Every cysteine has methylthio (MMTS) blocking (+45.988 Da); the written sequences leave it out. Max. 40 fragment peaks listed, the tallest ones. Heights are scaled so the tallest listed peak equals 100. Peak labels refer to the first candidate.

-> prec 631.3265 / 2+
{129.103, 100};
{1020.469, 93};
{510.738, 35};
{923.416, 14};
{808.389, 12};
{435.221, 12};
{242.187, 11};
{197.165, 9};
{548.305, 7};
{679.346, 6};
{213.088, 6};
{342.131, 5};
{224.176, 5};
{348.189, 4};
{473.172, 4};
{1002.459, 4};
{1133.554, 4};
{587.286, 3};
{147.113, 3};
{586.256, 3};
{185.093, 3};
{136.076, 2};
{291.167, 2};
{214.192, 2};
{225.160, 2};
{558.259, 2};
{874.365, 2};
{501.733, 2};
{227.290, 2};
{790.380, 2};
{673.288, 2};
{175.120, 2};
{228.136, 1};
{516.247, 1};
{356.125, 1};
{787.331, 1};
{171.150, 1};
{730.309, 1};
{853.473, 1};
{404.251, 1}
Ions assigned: y1+ at 147.113, y3+ at 291.167, y4+ at 348.189, y5+ at 435.221, y6+ at 548.305, y7+ at 679.346, y8+ at 808.389, y9+ at 923.416, y10+ at 1020.469, y10++ at 510.738, y11+ at 1133.554, b2+ at 242.187, y1-H2O+ at 129.103, y8-H2O+ at 790.380, y10-H2O+ at 1002.459, y10-H2O++ at 501.733, b2-H2O+ at 224.176, b2-NH3+ at 225.160, a2+ at 214.192, int PD-CO at 185.093, int PD at 213.088, int PDE at 342.131, int PDEM at 473.172, int PDEML at 586.256, int PDEMLS at 673.288
Top candidate: KIPDEMLSGGSK (confidence 0.99)
Mods: none | Monoisotopic mass: 1260.6384 Da | Precursor error: +0.0 ppm | Matched intensity: 92% | Bond coverage: 10 of 11 | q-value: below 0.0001 | Neutral mass: 1260.638 Da | Residues the ladder does not order: G10-S11

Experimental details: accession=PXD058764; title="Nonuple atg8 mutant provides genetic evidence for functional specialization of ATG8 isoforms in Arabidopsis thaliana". Source organism: Arabidopsis thaliana. Sample details: strain: Col-0; material: seedlings, 7-day-old; extract: streptavidin pull-down of biotinylated proteins, on-bead trypsin digest. The proteins had been digested by trypsin. Which instrument and fragmentation? Orbitrap Exploris 480 and HCD.